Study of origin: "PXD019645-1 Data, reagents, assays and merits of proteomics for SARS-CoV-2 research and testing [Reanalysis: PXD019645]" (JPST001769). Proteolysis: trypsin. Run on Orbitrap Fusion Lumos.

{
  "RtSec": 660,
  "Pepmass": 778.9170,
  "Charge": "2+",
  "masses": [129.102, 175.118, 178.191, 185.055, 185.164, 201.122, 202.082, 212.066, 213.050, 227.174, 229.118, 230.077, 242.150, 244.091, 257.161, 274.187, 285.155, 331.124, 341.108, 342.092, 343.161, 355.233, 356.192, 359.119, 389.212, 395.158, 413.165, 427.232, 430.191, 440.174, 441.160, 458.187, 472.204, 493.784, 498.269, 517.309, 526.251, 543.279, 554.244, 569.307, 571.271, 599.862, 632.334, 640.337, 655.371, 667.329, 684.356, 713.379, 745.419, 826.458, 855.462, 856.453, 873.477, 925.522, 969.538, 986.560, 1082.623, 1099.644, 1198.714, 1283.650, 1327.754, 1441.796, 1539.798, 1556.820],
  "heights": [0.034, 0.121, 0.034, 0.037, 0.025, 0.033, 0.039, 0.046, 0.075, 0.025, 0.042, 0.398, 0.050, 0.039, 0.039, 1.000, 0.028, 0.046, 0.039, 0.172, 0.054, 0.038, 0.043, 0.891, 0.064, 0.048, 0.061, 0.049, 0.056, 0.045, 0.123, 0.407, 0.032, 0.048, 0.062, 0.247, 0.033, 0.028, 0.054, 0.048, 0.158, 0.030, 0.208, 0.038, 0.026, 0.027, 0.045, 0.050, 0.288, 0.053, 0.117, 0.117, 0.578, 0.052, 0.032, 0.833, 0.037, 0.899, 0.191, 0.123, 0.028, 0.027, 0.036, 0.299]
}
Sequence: DNEVLLQIDKDVR [99%]
Modifications: none | Elemental formula: C66H113N19O24 | Calculated mass: 1555.8206 Da | Precursor error: -0.7 ppm | Matched intensity: 92% | Measured neutral mass: 1555.819 Da | Residues the ladder does not order: none
Peak assignments:
175.118 → y1
201.122 → int. EV-CO
202.082 → a2
212.066 → b2-H2O
213.050 → b2-NH3
227.174 → int. LL
229.118 → int. EV
230.077 → b2
242.150 → int. LQ
244.091 → int. NE
257.161 → y2-NH3
274.187 → y2
331.124 → a3
341.108 → b3-H2O
342.092 → b3-NH3
343.161 → int. NEV
355.233 → int. LLQ
359.119 → b3
389.212 → y3
430.191 → a4
440.174 → b4-H2O
441.160 → b4-NH3
458.187 → b4
493.784 → y8++
517.309 → y4
543.279 → a5
554.244 → b5-NH3
571.271 → b5
599.862 → y10++
632.334 → y5
655.371 → y11-H2O++
667.329 → b6-NH3
684.356 → b6
745.419 → y6
855.462 → y7-H2O
856.453 → y7-NH3
873.477 → y7
969.538 → y8-NH3
986.560 → y8
1082.623 → y9-NH3
1099.644 → y9
1198.714 → y10
1283.650 → b11
1327.754 → y11
1441.796 → y12
1556.820 → prec